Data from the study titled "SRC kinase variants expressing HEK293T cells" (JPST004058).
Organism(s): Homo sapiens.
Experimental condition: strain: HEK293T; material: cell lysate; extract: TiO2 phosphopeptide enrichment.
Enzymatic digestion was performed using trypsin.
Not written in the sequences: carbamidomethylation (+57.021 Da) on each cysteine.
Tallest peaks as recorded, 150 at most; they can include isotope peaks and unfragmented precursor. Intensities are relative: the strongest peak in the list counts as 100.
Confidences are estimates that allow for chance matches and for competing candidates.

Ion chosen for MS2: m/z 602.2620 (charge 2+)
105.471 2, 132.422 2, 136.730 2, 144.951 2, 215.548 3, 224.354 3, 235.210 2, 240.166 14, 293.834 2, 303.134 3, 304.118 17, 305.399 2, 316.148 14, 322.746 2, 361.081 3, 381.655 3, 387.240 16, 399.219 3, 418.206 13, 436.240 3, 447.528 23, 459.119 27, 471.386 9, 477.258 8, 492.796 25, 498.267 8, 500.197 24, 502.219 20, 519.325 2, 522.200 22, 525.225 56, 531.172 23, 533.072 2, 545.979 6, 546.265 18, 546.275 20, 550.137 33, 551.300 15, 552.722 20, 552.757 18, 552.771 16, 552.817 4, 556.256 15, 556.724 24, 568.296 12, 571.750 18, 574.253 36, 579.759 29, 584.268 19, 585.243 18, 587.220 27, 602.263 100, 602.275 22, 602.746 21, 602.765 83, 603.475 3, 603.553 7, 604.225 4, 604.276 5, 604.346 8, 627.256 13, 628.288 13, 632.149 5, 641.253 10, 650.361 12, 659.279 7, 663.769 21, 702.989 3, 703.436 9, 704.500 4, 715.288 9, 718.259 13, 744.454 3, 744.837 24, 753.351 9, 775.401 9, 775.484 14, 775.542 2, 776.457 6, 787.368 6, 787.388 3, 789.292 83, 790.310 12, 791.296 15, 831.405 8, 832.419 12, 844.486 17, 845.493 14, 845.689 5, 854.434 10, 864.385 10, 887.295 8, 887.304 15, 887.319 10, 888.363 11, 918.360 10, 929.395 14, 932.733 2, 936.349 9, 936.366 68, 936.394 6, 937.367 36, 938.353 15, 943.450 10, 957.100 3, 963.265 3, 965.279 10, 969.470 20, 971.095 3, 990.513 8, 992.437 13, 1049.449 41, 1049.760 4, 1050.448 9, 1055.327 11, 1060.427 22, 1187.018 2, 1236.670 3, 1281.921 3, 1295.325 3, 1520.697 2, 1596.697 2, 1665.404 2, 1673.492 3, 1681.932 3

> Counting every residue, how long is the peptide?
It has 11 residues.

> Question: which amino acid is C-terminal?
R, that is, arginine.

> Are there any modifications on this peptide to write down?
Yes. Reportable: phosphorylation on Y5.

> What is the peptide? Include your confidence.
GPLFY(+79.97)GAGGER (99%)

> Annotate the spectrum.
y4 418.206, y9²⁺ 525.225, y6 546.265, p²⁺ 602.263, p²⁺ isotope 602.765, b6 715.288, y7 789.292, y8-H2O 918.360, y8 936.366, y8 isotope 937.367, y9 1049.449, y9 isotope 1050.448

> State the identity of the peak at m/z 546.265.
The ion at m/z 546.265 is y6, corresponding to the last 6 residues (GAGGER), charge 1+.

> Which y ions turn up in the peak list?
y4, y6, y7, y8 and y9.

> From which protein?
Serine/threonine-protein phosphatase 2A regulatory subunit B'' subunit beta (PPP2R3B, Q9Y5P8), residues 180 to 190.

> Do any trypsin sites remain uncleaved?
None.